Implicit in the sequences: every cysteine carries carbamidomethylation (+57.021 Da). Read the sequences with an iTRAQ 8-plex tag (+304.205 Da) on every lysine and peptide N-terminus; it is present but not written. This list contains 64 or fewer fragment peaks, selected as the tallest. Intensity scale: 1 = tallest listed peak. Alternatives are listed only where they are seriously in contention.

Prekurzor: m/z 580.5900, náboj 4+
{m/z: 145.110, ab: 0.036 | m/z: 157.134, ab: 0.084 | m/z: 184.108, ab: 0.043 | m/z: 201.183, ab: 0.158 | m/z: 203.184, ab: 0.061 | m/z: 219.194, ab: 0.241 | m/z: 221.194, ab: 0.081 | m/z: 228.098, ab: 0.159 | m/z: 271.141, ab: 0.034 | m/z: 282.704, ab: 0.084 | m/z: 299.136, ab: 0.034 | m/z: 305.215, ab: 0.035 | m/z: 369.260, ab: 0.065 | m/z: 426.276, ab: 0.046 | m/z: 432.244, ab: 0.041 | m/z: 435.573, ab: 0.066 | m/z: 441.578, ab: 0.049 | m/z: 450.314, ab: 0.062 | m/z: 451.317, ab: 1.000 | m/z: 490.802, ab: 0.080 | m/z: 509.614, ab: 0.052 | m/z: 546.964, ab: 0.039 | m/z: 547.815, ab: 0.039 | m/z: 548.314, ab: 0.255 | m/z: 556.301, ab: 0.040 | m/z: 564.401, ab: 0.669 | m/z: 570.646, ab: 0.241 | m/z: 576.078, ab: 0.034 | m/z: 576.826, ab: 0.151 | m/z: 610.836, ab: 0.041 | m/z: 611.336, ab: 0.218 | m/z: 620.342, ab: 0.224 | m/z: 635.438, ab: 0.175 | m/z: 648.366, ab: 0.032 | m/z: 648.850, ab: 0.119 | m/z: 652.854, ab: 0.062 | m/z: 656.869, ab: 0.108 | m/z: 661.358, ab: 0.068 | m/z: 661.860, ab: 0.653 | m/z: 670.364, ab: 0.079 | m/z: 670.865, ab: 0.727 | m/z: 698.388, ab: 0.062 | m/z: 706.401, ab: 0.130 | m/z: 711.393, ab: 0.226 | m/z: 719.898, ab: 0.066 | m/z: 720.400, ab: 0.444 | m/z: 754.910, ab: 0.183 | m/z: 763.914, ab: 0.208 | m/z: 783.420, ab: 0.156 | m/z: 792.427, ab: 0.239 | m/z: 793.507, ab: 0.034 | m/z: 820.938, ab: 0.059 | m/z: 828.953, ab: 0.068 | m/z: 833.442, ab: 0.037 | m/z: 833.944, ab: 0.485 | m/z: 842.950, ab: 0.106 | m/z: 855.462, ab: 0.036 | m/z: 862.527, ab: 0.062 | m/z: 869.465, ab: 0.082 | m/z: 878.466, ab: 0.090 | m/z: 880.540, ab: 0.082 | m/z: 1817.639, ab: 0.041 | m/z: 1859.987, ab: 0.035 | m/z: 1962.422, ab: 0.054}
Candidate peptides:
- KNEDGSTVSGTALK (near certain, 99%)
Chemical formula: C78[13C]21H171N26[15N]3O33
Calculated monoisotopic mass: 2318.3210 Da
Cleavages seen: 13 of 13
Measured neutral mass: 2318.331 Da
Stretches of unproven order: none
Assignments: 282.704 y2++; 305.215 cleaved tag; 369.260 b1++; 426.276 b2++; 451.317 y1; 490.802 b3++; 548.314 b4++; 564.401 y2; 576.078 prec-H2O++++; 576.826 b5++; 611.336 b6-H2O++; 620.342 b6++; 635.438 y3; 661.358 y11-H2O++; 661.860 b7-H2O++; 670.364 y11++; 670.865 b7++; 711.393 b8-H2O++; 720.400 b8++; 754.910 b9-H2O++; 763.914 b9++; 783.420 b10-H2O++; 792.427 b10++; 793.507 y5; 833.944 b11-H2O++; 842.950 b11++; 862.527 y6-H2O; 869.465 b12-H2O++; 878.466 b12++; 880.540 y6

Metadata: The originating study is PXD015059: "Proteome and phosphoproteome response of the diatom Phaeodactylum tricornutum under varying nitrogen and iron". The biological material was derived from Phaeodactylum tricornutum. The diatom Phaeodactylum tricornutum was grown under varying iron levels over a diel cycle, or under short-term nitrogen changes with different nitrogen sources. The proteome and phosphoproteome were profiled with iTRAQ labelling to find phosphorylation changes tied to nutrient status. Sample details: material: cells; fraction: fraction 1. Spectrometer: LTQ Orbitrap Velos.